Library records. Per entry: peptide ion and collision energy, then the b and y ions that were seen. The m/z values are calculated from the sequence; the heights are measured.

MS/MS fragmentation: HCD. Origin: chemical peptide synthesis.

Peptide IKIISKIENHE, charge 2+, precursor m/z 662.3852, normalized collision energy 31
242.186 90 = b(2)
285.119 28 = y(2)
355.270 66 = b(3)
399.162 21 = y(3)
428.712 9 = y(7)^2+
468.354 15 = b(4)
485.254 7 = y(8)^2+
528.205 20 = y(4)
541.796 60 = y(9)^2+
555.386 9 = b(5)
588.859 19 = b(10)^2+
605.843 70 = y(10)^2+
641.289 29 = y(5)
683.481 9 = b(6)
769.384 20 = y(6)
796.565 6 = b(7)
856.416 84 = y(7)
925.608 7 = b(8)
969.500 92 = y(8)
1039.651 7 = b(9)
1082.584 100 = y(9)

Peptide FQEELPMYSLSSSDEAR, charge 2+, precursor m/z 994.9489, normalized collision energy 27
175.119 2 = y(1)
246.156 2 = y(2)
276.134 15 = b(2)
375.199 2 = y(3)
405.177 9 = b(3)
534.219 15 = b(4)
577.258 1 = y(5)
647.304 11 = b(5)
664.290 3 = y(6)
671.801 4 = y(12)^2+
728.343 4 = y(13)^2+
751.322 7 = y(7)
864.406 5 = y(8)
875.397 1 = b(7)
951.438 13 = y(9)
1038.460 3 = b(8)
1114.501 7 = y(10)
1245.542 3 = y(11)
1342.594 100 = y(12)
1455.678 8 = y(13)
1584.721 6 = y(14)
1713.764 6 = y(15)

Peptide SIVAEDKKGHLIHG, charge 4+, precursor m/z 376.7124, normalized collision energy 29
201.123 23 = b(2)
213.098 68 = y(2)
288.666 4 = y(5)^2+
297.184 2 = y(8)^3+
300.192 1 = b(3)
317.177 3 = y(6)^2+
326.182 11 = y(3)
335.526 4 = y(9)^3+
371.229 4 = b(4)
378.540 2 = y(10)^3+
381.224 4 = y(7)^2+
402.219 42 = y(11)^3+
435.242 37 = y(12)^3+
439.266 7 = y(4)
445.272 24 = y(8)^2+
464.759 2 = b(9)^2+
472.937 1 = y(13)^3+
502.785 31 = y(9)^2+
567.307 39 = y(10)^2+
576.325 4 = y(5)
602.825 100 = y(11)^2+
633.347 16 = y(6)
652.359 5 = y(12)^2+
761.442 11 = y(7)
889.537 2 = y(8)
1004.564 2 = y(9)

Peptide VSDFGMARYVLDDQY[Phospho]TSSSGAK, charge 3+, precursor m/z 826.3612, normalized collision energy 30
147.113 27 = y(1)
187.108 34 = b(2)
218.150 4 = y(2)
275.171 9 = y(3)
302.135 42 = b(3)
362.203 12 = y(4)
449.235 9 = y(5)
504.705 10 = y(9)^2+
506.225 5 = b(5)
514.237 10 = b(9)^2+
536.267 18 = y(6)
562.219 11 = y(10)^2+
637.315 47 = y(7)
676.274 10 = y(12)^2+
880.345 44 = y(8)
885.391 9 = y(15)^2+
920.909 33 = y(16)^2+
986.430 18 = y(17)^2+
1008.403 17 = y(9)
1014.940 100 = y(18)^2+
1027.467 21 = b(9)
1088.474 59 = y(19)^2+
1123.430 23 = y(10)
1126.535 22 = b(10)
1145.988 58 = y(20)^2+
1189.504 70 = y(21)^2+
1238.457 28 = y(11)
1351.541 16 = y(12)
1354.646 12 = b(12)
1469.673 6 = b(13)

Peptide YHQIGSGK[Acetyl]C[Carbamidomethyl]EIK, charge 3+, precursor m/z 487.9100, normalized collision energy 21
147.113 54 = y(1)
260.197 29 = y(2)
275.139 22 = y(4)^2+
300.150 18 = b(5)^2+
301.130 17 = b(2)
343.666 14 = b(6)^2+
360.191 14 = y(5)^2+
388.702 34 = y(6)^2+
429.188 13 = b(3)
432.218 32 = y(7)^2+
457.230 14 = b(8)^2+
460.729 11 = y(8)^2+
542.272 30 = b(4)
549.270 100 = y(4)
599.294 25 = b(5)
601.767 20 = b(10)^2+
658.309 14 = b(11)^2+
686.326 15 = b(6)
719.376 23 = y(5)
743.347 6 = b(7)
776.397 40 = y(6)
863.429 21 = y(7)
913.453 12 = b(8)
920.451 6 = y(8)
1202.526 4 = b(10)

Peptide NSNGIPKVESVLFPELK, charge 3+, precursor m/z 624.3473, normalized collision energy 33
147.113 13 = y(1)
202.082 34 = b(2)
243.650 1 = y(4)^2+
260.197 35 = y(2)
316.125 4 = b(3)
317.184 3 = y(5)^2+
373.147 15 = b(4)
389.239 5 = y(3)
486.231 5 = b(5)
486.292 100 = y(4)
633.361 51 = y(5)
644.879 10 = y(11)^2+
693.406 71 = y(12)^2+
746.445 39 = y(6)
749.948 3 = y(13)^2+
778.458 8 = y(14)^2+
810.447 4 = b(8)
835.480 9 = y(15)^2+
845.513 10 = y(7)
878.996 3 = y(16)^2+
932.545 23 = y(8)
939.489 2 = b(9)
1026.521 5 = b(10)
1061.588 21 = y(9)
1125.590 3 = b(11)
1160.656 22 = y(10)
1288.751 3 = y(11)
1385.804 19 = y(12)

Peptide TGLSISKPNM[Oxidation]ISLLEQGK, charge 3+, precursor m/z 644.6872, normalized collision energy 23
147.113 4 = y(1)
159.076 9 = b(2)
272.160 17 = b(3)
332.193 4 = y(3)
359.193 11 = b(4)
461.235 4 = y(4)
472.277 4 = b(5)
523.271 9 = b(10)^2+
574.320 6 = y(5)
579.813 2 = b(11)^2+
623.329 13 = y(11)^2+
687.376 13 = y(12)^2+
730.893 45 = y(13)^2+
774.436 17 = y(7)
787.435 32 = y(14)^2+
830.951 100 = y(15)^2+
887.493 17 = y(16)^2+
916.003 4 = y(17)^2+

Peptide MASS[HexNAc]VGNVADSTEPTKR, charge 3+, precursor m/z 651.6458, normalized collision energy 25
175.119 1 = y(1)
290.117 3 = b(3)
501.314 2 = y(4)
637.820 4 = y(12)^2+
687.355 2 = y(13)^2+
818.437 3 = y(7)
875.926 100 = y(15)^2+
933.464 2 = y(8)
1004.501 3 = y(9)
1274.634 3 = y(12)

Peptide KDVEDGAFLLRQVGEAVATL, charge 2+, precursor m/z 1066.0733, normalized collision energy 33
132.102 8 = y(1)
233.150 31 = y(2)
244.129 20 = b(2)
304.187 10 = y(3)
343.198 26 = b(3)
472.240 16 = b(4)
587.267 46 = b(5)
686.865 8 = b(12)^2+
715.326 22 = b(7)
736.399 15 = b(13)^2+
764.910 6 = b(14)^2+
829.431 50 = b(15)^2+
862.394 13 = b(8)
864.949 100 = b(16)^2+
914.484 66 = b(17)^2+
950.002 46 = b(18)^2+
975.478 12 = b(9)
1000.526 24 = b(19)^2+
1043.584 18 = y(10)
1088.562 7 = b(10)
1156.668 15 = y(11)
1244.663 5 = b(11)
1269.753 11 = y(12)
1416.821 8 = y(13)
1471.790 7 = b(13)
1544.880 7 = y(15)

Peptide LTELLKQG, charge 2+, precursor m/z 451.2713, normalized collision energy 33
204.098 33 = y(2)
215.139 59 = b(2)
332.193 100 = y(3)
344.182 66 = b(3)
394.729 3 = y(7)^2+
445.277 42 = y(4)
457.266 24 = b(4)
558.361 42 = y(5)
687.404 48 = y(6)
788.451 36 = y(7)

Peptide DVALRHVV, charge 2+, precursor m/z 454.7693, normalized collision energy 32
118.086 3 = y(1)
215.103 26 = b(2)
217.155 8 = y(2)
286.140 8 = b(3)
312.203 2 = y(5)^2+
346.696 19 = b(6)^2+
347.722 13 = y(6)^2+
354.214 5 = y(3)
396.230 6 = b(7)^2+
397.256 6 = y(7)^2+
510.315 12 = y(4)
555.325 22 = b(5)
623.399 25 = y(5)
692.384 54 = b(6)
694.436 100 = y(6)
791.452 2 = b(7)

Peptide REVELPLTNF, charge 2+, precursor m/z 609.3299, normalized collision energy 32
166.086 9 = y(1)
280.129 12 = y(2)
314.177 3 = b(5)^2+
362.703 12 = b(6)^2+
381.177 5 = y(3)
385.219 2 = b(3)
469.769 4 = b(8)^2+
514.262 26 = b(4)
591.314 8 = y(5)
627.346 100 = b(5)
724.399 2 = b(6)
837.483 43 = b(7)
938.531 22 = b(8)
1052.573 9 = b(9)

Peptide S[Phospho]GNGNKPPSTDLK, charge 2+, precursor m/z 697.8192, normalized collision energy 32
147.113 22 = y(1)
260.197 39 = y(2)
375.224 4 = y(3)
476.271 3 = y(4)
510.134 3 = b(5)
528.788 6 = y(10)^2+
563.304 4 = y(5)
585.809 5 = y(11)^2+
614.320 6 = y(12)^2+
660.356 11 = y(6)
757.409 100 = y(7)
885.504 10 = y(8)
999.547 5 = y(9)
1020.415 7 = b(10)
1056.568 12 = y(10)
1135.442 9 = b(11)
1248.526 4 = b(12)